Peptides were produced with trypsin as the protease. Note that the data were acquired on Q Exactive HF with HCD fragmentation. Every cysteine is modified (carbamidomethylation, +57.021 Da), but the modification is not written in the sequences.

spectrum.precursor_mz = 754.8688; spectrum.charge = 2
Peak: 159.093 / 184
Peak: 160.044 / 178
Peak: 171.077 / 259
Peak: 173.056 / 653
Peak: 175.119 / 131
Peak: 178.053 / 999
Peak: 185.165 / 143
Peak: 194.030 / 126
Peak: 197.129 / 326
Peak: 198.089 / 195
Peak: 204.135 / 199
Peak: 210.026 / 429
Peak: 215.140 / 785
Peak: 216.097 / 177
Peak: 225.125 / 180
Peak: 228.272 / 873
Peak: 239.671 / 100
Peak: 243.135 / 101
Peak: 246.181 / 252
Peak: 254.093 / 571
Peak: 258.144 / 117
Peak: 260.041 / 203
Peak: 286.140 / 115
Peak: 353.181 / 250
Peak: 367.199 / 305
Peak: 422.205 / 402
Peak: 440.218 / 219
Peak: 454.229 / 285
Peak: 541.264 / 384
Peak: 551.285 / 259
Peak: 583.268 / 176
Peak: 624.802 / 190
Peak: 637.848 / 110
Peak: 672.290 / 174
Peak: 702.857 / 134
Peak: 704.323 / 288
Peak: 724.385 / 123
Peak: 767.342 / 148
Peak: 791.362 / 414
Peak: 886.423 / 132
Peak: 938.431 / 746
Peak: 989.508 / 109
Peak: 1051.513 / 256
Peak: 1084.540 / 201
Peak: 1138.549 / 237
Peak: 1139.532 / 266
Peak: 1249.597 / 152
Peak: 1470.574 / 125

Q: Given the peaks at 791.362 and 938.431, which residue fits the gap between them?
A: Spacing 147.069 -> phenylalanine (F), residue mass 147.068.

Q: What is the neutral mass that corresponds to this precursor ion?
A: Neutral mass = 2 × (m/z − 1.00728) = 1507.723 Da.

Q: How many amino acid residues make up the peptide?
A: Length: 13 residues.

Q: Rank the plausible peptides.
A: EIQSLFSYSSYGK (0.99)

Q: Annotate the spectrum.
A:
- 215.140: a_2+
- 938.431: y_8+
- 791.362: y_7+
- 541.264: y_5+
- 367.199: y_3+
- 704.323: y_6+
- 454.229: y_4+
- 1051.513: y_9+
- 353.181: b_3-H2O+
- 1138.549: y_10+
- 440.218: b_4-H2O+
- 204.135: y_2+
- 624.802: y_11-H2O++
- 225.125: b_2-H2O+
- 243.135: b_2+